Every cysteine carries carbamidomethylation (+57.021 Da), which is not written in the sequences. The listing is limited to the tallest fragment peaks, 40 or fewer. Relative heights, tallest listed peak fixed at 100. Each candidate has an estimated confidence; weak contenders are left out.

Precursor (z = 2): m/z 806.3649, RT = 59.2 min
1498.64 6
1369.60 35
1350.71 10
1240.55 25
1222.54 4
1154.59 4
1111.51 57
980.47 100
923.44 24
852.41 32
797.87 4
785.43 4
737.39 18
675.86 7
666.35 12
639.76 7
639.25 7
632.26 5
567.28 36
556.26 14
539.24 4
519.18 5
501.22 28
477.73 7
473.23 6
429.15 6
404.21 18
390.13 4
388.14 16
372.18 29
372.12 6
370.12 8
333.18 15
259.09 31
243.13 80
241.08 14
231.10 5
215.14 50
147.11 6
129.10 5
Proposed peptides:
#1 IEEEMGADAVYAGEK (99%)
PTMs: none
Elemental formula: C68H106N16O27S
Calculated monoisotopic mass: 1610.7134 Da
Error: +1.1 ppm
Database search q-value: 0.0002
Source protein: Enolase (WBGene00096341, A0A2A6CXA8)
Neutral mass: 1610.715 Da
Stretches of unproven order: G13-E14
Labelled peaks:
m/z 980.47: y10
m/z 243.13: b2
m/z 1111.51: y11
m/z 215.14: a2
m/z 567.28: y5
m/z 1369.60: y13
m/z 852.41: y8
m/z 259.09: int. EE
m/z 372.18: b3
m/z 501.22: b4
m/z 1240.55: y12
m/z 923.44: y9
m/z 404.21: y4
m/z 737.39: y7
m/z 388.14: int. EEE
m/z 333.18: y3
m/z 556.26: y11^2
m/z 241.08: int. EE-H2O
m/z 666.35: y6
m/z 370.12: int. EEE-H2O
m/z 1498.64: y14
m/z 147.11: y1
m/z 473.23: a4
m/z 372.12: int. EEM-H2O
m/z 632.26: b5
m/z 231.10: int. EE-CO
m/z 519.18: int. EEEM
m/z 129.10: y1-H2O
m/z 390.13: int. EEM
m/z 1222.54: y12-H2O

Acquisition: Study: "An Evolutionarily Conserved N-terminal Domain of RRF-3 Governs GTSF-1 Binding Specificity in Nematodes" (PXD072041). Species in the dataset: Caenorhabditis briggsae and Pristionchus pacificus. Digested with trypsin. Fragmentation by HCD; spectra measured on Q Exactive Plus.